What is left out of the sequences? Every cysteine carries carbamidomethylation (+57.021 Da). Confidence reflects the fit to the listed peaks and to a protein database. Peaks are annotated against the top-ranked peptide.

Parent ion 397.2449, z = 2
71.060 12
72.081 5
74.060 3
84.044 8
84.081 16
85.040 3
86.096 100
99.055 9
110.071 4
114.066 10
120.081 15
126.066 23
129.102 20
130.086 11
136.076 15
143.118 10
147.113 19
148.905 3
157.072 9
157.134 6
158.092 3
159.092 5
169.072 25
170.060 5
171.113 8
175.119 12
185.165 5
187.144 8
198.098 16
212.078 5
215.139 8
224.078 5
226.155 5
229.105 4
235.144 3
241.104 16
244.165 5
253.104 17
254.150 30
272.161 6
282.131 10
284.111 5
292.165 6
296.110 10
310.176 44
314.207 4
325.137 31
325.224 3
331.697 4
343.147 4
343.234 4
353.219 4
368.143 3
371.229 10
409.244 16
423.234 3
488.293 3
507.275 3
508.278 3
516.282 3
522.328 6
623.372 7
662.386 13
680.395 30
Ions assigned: 86.096 = imm(L/I), 310.176 = y_2, 680.395 = y_6, 254.150 = b_3-H2O, 129.102 = y_1-H2O, 147.113 = y_1, 84.081 = imm(K-NH3), 409.244 = y_3, 136.076 = imm(Y), 662.386 = y_6-H2O, 130.086 = y_1-NH3, 143.118 = a_2, 371.229 = int GTLV, 187.144 = int TL-CO, 215.139 = int TL, 171.113 = b_2, 623.372 = y_5, 522.328 = y_4, 272.161 = b_3, 292.165 = y_2-H2O, 72.081 = imm(V), 244.165 = a_3, 331.697 = y_6-H2O++, 314.207 = int TLV, 74.060 = imm(T)
Interpretation: LGTLVYK
Conf.: 0.99
Precursor error: +0.9 ppm | Intensity explained: 56% | Backbone bonds with an ion: 6 of 6 | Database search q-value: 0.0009 | From protein: Cis-prenyltransferase (KIW84_033875, A0A9D4XXT6) | Location: 143-149 | Species: Pisum sativum | Residues the ladder does not order: none

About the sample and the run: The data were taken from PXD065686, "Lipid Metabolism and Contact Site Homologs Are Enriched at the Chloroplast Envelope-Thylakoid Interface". The sample was taken from Lathyrus oleraceus. Experimental condition: material: chloroplast membrane fraction; extract: sucrose gradient membrane fraction, in-gel tryptic digest. For digestion, trypsin was used. Recorded on Orbitrap Eclipse.